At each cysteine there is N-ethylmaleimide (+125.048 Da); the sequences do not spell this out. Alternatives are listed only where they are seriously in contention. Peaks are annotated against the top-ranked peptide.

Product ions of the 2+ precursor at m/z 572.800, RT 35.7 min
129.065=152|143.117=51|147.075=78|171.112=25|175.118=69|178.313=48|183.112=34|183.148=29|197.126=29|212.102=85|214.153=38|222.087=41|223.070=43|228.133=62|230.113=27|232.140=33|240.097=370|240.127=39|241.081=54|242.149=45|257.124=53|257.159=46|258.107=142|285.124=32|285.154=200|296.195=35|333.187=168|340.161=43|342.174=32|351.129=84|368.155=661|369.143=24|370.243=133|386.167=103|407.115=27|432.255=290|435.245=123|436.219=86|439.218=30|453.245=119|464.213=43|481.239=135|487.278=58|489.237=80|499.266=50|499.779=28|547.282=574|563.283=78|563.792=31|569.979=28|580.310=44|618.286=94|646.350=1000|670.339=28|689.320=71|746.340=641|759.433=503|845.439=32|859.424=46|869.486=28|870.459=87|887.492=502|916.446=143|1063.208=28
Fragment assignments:
- 175.118: y1
- 333.187: y3
- 432.255: y4
- 547.282: y5
- 646.350: y6
- 759.433: y7
- 887.492: y8
- 258.107: b2
- 386.167: b3
- 869.486: y8-18
- 870.459: y8-17
- 435.245: y8-18^2
- 240.097: b2-18
- 241.081: b2-17
- 368.155: b3-18
- 369.143: b3-17
- 481.239: b4-18
- 580.310: b5-18
- 230.113: a2
- 563.792: p-18^2
- 214.153: internal-QI-28
- 242.149: internal-QI
- 257.124: internal-QQ
Candidates, best first:
  EQQIVDVSAR (99%)
Calculated mass: 1143.5884 Da | Organism: Rhodotorula toruloides

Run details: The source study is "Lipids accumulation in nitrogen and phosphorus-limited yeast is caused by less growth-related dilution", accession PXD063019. The study's record names Yarrowia lipolytica and Rhodotorula toruloides. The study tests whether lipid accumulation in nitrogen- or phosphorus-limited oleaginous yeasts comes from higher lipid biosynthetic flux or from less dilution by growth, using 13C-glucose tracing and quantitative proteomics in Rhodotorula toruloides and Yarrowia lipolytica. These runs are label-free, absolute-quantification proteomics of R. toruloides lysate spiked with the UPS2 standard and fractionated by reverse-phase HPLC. Conditions of this sample: strain: IFO0880; material: cells; method: label-free data-dependent acquisition, Orbitrap Fusion Lumos. Digestion protease: trypsin. Ions fragmented via HCD.